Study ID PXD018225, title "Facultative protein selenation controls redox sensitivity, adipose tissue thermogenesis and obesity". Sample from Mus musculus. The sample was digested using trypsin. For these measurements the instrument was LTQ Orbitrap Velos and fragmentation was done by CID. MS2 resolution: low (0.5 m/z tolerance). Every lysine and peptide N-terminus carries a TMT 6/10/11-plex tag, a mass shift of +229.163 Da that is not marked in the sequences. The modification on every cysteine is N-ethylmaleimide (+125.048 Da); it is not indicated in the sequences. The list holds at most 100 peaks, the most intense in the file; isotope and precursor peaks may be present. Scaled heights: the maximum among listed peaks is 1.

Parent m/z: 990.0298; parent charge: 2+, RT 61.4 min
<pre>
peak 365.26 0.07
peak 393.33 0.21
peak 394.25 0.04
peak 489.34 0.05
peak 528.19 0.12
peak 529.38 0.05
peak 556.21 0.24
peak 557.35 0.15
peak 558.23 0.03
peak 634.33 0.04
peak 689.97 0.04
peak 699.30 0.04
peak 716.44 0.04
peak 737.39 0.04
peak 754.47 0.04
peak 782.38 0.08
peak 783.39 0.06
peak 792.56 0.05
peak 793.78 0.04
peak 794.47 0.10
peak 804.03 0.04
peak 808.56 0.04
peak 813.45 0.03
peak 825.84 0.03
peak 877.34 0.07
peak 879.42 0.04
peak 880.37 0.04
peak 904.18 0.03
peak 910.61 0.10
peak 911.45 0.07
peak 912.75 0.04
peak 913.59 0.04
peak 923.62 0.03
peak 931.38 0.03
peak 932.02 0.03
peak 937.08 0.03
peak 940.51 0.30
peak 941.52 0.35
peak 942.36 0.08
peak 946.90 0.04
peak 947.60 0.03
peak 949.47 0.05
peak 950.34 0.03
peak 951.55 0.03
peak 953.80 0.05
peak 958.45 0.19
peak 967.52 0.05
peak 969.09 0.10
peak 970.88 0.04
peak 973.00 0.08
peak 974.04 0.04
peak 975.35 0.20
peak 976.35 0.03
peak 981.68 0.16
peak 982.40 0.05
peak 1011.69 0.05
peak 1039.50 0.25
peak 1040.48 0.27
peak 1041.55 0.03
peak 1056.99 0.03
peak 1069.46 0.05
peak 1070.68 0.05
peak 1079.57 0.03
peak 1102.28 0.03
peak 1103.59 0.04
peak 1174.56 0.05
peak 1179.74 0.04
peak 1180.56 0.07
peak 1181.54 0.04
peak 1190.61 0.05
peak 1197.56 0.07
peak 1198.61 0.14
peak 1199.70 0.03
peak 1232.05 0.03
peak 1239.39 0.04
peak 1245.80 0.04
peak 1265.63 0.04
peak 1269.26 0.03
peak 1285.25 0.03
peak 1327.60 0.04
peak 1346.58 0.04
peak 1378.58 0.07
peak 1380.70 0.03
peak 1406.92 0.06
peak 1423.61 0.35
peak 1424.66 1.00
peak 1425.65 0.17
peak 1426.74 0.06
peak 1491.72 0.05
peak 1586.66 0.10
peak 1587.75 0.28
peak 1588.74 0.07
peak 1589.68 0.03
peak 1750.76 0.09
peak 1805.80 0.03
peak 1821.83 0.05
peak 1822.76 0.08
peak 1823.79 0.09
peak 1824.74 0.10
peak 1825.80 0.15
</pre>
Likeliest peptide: YYPEQEPQLLSGIGR
Assignment confidence: 90%
Other candidates: none found
PTMs: only the fixed ones; Molecular formula: C87[13C]4H140N21[15N]O27; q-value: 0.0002; Taxon: Mus musculus; Observed mass: 1978.045 Da; Order taken from the database: P3-E4, P7-L10, S11-R15
Marked peaks:
489.34 y5
940.51 y9
1069.46 y10
1197.56 y11
1423.61 y13
1586.66 y14
393.33 b1
556.21 b2
782.38 b4
910.61 b5
1039.50 b6
1179.74 y11-18
1180.56 y11-17
365.26 a1
528.19 a2
754.47 a4
394.25 b1 13C
911.45 b5 13C
1181.54 y11-17 13C